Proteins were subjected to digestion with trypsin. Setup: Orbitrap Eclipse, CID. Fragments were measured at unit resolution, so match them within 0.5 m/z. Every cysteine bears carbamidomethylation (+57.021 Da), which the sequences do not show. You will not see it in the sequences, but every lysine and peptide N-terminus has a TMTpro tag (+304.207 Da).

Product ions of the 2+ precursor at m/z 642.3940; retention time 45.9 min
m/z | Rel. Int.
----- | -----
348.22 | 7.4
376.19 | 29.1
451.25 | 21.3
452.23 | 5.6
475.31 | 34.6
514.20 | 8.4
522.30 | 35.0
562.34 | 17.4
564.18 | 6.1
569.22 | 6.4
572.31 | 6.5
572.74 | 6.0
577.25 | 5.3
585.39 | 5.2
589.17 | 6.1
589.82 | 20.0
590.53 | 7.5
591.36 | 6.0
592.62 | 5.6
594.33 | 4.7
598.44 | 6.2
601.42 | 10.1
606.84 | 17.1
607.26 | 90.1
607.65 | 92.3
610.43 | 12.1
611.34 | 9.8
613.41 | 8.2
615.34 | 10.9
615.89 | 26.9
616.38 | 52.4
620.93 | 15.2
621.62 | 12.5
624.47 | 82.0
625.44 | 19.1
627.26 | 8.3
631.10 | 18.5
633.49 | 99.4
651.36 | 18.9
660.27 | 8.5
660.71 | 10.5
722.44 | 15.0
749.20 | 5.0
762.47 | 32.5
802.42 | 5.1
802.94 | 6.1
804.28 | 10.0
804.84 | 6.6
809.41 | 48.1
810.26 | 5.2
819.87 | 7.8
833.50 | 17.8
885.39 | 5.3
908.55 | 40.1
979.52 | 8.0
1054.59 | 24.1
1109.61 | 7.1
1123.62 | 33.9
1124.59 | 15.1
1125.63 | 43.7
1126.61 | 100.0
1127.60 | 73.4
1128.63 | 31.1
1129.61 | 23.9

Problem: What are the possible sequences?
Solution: AVSAEAK
Est. probability: 99%

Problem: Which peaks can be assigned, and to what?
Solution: 451.25 y1 | 522.30 y2 | 651.36 y3 | 722.44 y4 | 809.41 y5 | 908.55 y6 | 376.19 b1 | 475.31 b2 | 562.34 b3 | 762.47 b5 | 833.50 b6 | 615.34 b4-H2O | 348.22 a1 | 633.49 p-H2O 2+ | 452.23 y1 isotope | 810.26 y5 isotope

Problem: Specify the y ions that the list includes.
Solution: y1, y2, y3, y4, y5 and y6.